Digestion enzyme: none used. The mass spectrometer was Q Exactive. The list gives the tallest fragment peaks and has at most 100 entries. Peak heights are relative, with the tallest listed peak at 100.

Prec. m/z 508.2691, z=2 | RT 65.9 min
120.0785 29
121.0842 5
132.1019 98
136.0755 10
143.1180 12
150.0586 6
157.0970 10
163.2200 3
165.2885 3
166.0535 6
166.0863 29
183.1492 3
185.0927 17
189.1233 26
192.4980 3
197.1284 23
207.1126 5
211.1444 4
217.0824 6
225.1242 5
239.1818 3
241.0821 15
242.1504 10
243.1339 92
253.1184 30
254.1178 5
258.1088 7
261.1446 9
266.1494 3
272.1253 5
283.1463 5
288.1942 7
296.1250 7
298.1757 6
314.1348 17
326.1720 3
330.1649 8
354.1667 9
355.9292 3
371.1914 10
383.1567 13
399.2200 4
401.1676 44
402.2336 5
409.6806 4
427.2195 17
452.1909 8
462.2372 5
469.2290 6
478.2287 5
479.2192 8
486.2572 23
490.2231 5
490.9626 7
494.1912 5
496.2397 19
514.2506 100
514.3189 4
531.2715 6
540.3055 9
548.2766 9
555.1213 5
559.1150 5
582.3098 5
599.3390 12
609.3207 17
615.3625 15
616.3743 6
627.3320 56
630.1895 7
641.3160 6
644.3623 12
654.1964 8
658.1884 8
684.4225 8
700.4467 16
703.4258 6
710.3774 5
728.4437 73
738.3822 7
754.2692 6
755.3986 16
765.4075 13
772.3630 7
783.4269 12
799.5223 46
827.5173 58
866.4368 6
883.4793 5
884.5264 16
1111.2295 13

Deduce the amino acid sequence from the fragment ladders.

A precursor at m/z 508.2691 with charge 2+ means a neutral mass of 1014.524 Da.

Starting from water plus a proton (19.018), the y series reads from the C-terminus:
y1 132.1019: +113.0841 = L/I
y2 261.1446: +129.0427 = E
y(n) 615.3625: +354.2179 = residues left unassigned
What remains between the final y ion and the whole peptide (MH+)? 400.17 = residues left unassigned

b series (read from the N-terminus; start 1.007, a proton):
b2 185.0927: +184.0854 = a mass that would fit P + S
b3 272.1253: +87.0326 = S
b4 401.1676: +129.0423 = E
b5 514.2506: +113.0830 = L/I
b6 627.3320: +113.0814 = L/I
b7 755.3986: +128.0666 = Q
From the last b ion to the whole peptide (MH+ - H2O): 242.12 = a mass that would fit E + L/I, or K + N

Combined: [184.0854]SELLQEL. These steps give only the mass of each gap. L = Leu or Ile.

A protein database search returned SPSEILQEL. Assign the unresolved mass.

SP weighs 184.085, for the gap of 184.0854.
The peptide's calculated mass is 1014.523 Da.

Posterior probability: 99%
Assignments: 514.2506 is b(5) | 132.1019 is y(1) | 243.1339 is y(2)-18 | 627.3320 is b(6) | 401.1676 is b(4) | 486.2572 is a(5) | 496.2397 is b(5)-18 | 609.3207 is b(6)-18 | 427.2195 is internal PSEI | 314.1348 is internal PSE | 185.0927 is b(2) | 755.3986 is b(7) | 615.3625 is y(5) | 383.1567 is b(4)-18 | 599.3390 is a(6) | 157.0970 is a(2) | 371.1914 is y(3)-18 | 261.1446 is y(2) | 540.3055 is internal PSEIL | 330.1649 is internal SEI | 296.1250 is internal PSE-18 | 866.4368 is b(8)-18 | 272.1253 is b(3) | 254.1178 is b(3)-18